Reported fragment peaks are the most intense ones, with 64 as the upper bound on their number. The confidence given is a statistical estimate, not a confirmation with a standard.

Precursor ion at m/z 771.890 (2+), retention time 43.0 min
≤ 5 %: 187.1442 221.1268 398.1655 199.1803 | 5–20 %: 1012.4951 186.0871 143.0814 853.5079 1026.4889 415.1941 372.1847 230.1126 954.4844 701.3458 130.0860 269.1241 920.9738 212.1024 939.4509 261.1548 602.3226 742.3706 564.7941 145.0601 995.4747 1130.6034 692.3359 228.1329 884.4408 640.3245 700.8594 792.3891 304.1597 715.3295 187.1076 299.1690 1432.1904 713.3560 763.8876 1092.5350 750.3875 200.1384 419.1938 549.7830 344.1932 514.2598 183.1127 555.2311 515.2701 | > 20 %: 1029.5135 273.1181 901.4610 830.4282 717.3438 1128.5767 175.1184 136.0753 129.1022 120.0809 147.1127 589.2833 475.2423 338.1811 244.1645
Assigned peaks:
Y immonium	136.08
b1	143.08
int SG	145.06
y1	175.12
int GQ	186.09
int QV-CO	200.14
b2-H2O	212.10
int QV	228.13
b2	230.11
b3-H2O	269.12
int SGQ	273.12
int VQA	299.17
y2	338.18
int SGQV	372.18
b4-NH3	398.17
b4	415.19
y3	475.24
b5	514.26
y8^2	515.27
y9^2	564.79
y4	589.28
y12-NH3^2	692.34
y12^2	700.86
b7	713.36
y5	717.34
y6	830.43
y7-NH3	884.44
y7	901.46
b9	954.48
y8-NH3	1012.50
y8	1029.51
y9	1128.58
Suggested sequence: (carb)-VSGQVQALQNHYR
Match probability: 99%
Elemental formula: C65H103N23O21
Calculated monoisotopic mass: 1541.7699 Da
Matched intensity: 70%
Bonds covered: 11 of 12
Organism: Homo sapiens
Precursor neutral mass: 1541.765 Da

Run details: The origin of the sample is Homo sapiens. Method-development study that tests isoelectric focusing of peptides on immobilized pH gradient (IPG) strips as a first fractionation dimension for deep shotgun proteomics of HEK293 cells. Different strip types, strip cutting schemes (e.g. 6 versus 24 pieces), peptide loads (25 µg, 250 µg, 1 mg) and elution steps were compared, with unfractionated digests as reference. Conditions of this sample: run type: fraction series; strain: HEK293; material: cells; dose: 1 mg peptide; fraction: 06. The enzyme used for digestion was trypsin. The technique used to fragment the peptides was HCD.